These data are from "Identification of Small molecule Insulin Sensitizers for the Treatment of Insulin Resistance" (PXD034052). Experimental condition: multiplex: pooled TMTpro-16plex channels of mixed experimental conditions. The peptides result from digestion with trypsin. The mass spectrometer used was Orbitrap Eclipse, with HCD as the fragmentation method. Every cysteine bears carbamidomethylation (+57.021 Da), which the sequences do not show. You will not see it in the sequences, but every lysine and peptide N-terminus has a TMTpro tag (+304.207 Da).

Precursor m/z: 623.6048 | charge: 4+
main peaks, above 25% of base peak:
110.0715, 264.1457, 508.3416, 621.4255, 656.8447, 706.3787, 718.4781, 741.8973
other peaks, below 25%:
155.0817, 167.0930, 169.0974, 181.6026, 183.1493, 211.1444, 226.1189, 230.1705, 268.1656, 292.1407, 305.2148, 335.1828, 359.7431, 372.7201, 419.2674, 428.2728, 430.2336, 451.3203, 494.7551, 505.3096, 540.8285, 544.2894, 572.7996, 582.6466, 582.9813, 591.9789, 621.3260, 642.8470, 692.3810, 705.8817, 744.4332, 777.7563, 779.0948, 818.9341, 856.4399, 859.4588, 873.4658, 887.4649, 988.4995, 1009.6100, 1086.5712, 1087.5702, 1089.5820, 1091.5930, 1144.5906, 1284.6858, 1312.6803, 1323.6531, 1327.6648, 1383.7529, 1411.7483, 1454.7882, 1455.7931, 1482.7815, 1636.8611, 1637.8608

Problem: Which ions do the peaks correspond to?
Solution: 110.0715 [Imm-H], 155.0817 [internal GP], 169.0974 [internal PA], 183.1493 [internal PL-28], 211.1444 [internal PL], 226.1189 [internal GPA], 268.1656 [internal PAV], 292.1407 [internal PGH], 305.2148 [cleaved tag], 359.7431 [y4(2+)], 372.7201 [b4(2+)], 428.2728 [y5(2+)], 430.2336 [b5(2+)], 451.3203 [y1], 494.7551 [b6(2+)], 505.3096 [y7(2+)], 508.3416 [y2], 540.8285 [y8(2+)], 544.2894 [b7(2+)], 572.7996 [b8(2+)], 591.9789 [b15(3+)], 621.3260 [b9(2+)], 621.4255 [y3], 656.8447 [b10(2+)], 706.3787 [b11(2+)], 718.4781 [y4], 741.8973 [b12(2+)], 744.4332 [b4], 818.9341 [b14(2+)], 859.4588 [b5], 887.4649 [b15(2+)], 988.4995 [b6], 1009.6100 [y7], 1087.5702 [b7], 1144.5906 [b8], 1284.6858 [a10], 1312.6803 [b10], 1383.7529 [a11], 1411.7483 [b11], 1454.7882 [a12], 1455.7931 [a12 M+1], 1482.7815 [b12], 1636.8611 [b14], 1637.8608 [b14 M+1]

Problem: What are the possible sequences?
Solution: ARPDDEVGPAVAPGHPLGK (confidence 99%)

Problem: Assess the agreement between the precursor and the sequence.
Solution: A theoretical m/z of 623.6033 puts the error at +2.4 ppm.

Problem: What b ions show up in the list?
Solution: b4, b5, b6, b7, b8, b9, b10, b11, b12, b14 and b15.

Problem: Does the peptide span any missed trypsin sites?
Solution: Missed sites: 0.